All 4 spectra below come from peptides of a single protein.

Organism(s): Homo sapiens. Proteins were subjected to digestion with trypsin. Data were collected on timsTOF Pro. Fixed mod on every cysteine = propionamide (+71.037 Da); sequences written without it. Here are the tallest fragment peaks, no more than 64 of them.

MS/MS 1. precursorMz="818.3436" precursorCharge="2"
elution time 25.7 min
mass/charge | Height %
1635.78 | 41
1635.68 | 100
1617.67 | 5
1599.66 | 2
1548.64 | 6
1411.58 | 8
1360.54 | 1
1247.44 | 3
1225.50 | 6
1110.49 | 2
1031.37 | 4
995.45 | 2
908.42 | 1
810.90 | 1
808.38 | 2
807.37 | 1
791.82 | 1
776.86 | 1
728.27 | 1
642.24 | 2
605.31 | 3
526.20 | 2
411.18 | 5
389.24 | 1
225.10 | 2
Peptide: SHWDDSTSDSELEK (0.99)
Ions assigned: 389.24: y3, 605.31: y5, 807.37: y7, 908.42: y8, 995.45: y9, 1110.49: y10, 1225.50: y11, 1411.58: y12, 1548.64: y13, 225.10: b2, 411.18: b3, 526.20: b4, 728.27: b6, 1031.37: b9, 1247.44: b11, 1360.54: b12, 1635.68: precursor

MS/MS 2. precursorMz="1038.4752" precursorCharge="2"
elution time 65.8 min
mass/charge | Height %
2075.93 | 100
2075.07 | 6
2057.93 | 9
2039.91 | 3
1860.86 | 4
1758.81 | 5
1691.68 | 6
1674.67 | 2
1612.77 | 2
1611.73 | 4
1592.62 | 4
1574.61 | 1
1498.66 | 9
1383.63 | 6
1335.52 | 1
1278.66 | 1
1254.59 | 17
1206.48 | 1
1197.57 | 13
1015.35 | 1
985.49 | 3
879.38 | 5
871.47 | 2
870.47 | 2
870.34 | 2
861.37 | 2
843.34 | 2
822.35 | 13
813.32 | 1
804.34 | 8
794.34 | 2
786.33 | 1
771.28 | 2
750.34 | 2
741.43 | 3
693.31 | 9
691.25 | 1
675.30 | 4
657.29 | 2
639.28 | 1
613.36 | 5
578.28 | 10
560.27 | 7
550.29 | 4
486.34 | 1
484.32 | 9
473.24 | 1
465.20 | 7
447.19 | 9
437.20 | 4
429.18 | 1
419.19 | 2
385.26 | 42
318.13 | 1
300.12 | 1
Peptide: ESTFLDEGPDDEQEVPLR (0.99)
Ions assigned: 385.26: y3, 484.32: y4, 613.36: y5, 741.43: y6, 870.47: y7, 985.49: y8, 1197.57: y10, 1254.59: y11, 1383.63: y12, 1498.66: y13, 1611.73: y14, 1758.81: y15, 318.13: b3, 465.20: b4, 578.28: b5, 693.31: b6, 822.35: b7, 879.38: b8, 1206.48: b11, 1335.52: b12, 1592.62: b14, 1691.68: b15, 300.12: b3-H2O, 447.19: b4-H2O, 560.27: b5-H2O, 675.30: b6-H2O, 804.34: b7-H2O, 861.37: b8-H2O, 1574.61: b14-H2O, 1674.67: b15-NH3, 437.20: a4, 550.29: a5, 2075.93: precursor, 871.47: y7 isotope

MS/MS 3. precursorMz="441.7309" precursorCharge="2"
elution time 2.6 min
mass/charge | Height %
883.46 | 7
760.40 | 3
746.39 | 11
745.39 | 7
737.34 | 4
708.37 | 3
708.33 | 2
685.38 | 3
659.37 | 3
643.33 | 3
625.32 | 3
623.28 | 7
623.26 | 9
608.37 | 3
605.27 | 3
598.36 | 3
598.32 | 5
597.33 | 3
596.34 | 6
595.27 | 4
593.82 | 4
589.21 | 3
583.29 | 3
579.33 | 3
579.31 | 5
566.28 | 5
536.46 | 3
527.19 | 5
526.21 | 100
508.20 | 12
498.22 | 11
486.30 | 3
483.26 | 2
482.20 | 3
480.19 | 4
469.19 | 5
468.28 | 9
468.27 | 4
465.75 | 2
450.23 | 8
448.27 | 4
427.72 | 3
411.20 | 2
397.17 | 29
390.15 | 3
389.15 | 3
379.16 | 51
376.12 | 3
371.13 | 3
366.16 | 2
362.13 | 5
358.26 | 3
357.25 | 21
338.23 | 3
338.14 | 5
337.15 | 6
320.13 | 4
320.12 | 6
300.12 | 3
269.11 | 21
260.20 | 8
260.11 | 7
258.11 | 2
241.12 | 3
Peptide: HMQEPLK (0.99)
Ions assigned: 260.20: y2, 357.25: y3, 486.30: y4, 745.39: y6, 269.11: b2, 397.17: b3, 526.21: b4, 623.26: b5, 468.28: y4-H2O, 596.34: y5-H2O, 597.33: y5-NH3, 379.16: b3-H2O, 508.20: b4-H2O, 498.22: a4, 258.11: internal QE, 260.11: internal MQ

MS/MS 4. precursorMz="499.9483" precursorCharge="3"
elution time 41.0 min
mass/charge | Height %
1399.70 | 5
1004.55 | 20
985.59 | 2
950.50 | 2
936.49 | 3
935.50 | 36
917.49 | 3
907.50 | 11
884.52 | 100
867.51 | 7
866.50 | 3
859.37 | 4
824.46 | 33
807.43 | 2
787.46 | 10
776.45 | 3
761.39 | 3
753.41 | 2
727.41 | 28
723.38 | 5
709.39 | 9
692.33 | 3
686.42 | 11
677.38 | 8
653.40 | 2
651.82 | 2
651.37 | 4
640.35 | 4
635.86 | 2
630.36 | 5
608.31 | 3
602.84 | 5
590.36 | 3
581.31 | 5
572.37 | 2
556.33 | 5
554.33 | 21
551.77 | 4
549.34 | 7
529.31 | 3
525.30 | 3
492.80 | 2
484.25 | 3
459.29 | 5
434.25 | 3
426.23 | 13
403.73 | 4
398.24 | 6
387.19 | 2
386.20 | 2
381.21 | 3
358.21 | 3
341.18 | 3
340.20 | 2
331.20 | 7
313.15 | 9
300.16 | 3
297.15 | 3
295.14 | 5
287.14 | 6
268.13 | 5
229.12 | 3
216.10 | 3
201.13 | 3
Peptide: DLASGAVPTNLKPSK (0.99)
Ions assigned: 331.20: y3, 459.29: y4, 572.37: y5, 686.42: y6, 787.46: y7, 884.52: y8, 556.33: y11^2+, 229.12: b2, 300.16: b3, 387.19: b4, 866.50: y8-H2O, 867.51: y8-NH3, 434.25: y8-NH3^2+, 201.13: a2, 216.10: internal ASG, 287.14: internal ASGA, 295.14: internal PTN-H2O, 313.15: internal PTN, 426.23: internal PTNL, 554.33: internal PTNLK

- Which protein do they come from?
  Microtubule-associated protein 1A (MAP1A, P78559).